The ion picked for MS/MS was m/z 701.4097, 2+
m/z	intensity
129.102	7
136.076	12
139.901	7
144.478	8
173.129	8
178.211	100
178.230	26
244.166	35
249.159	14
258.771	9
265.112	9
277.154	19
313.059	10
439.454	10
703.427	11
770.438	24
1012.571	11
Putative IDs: {"YLIK(gg)AGALVDPK": "high, 90%"}
PTMs: a diglycine remnant of ubiquitin on K4
Formula: C65H108N16O18
Precursor mass error: +1.5 ppm
From protein: Histone-lysine N-methyltransferase EHMT1 (EHMT1, Q9H9B1)
Location: 824-835
Observed mass: 1400.805 Da
Ion assignments: 129.10 (y1-H2O), 136.08 (Y immonium), 244.17 (y2), 249.16 (a2), 277.15 (b2), 770.44 (y8), 1012.57 (y9)

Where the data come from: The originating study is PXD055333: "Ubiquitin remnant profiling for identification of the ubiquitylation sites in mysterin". The sample originates from Homo sapiens. The sample was digested using trypsin. Fragment spectra were generated by HCD and measured on Orbitrap Fusion Lumos.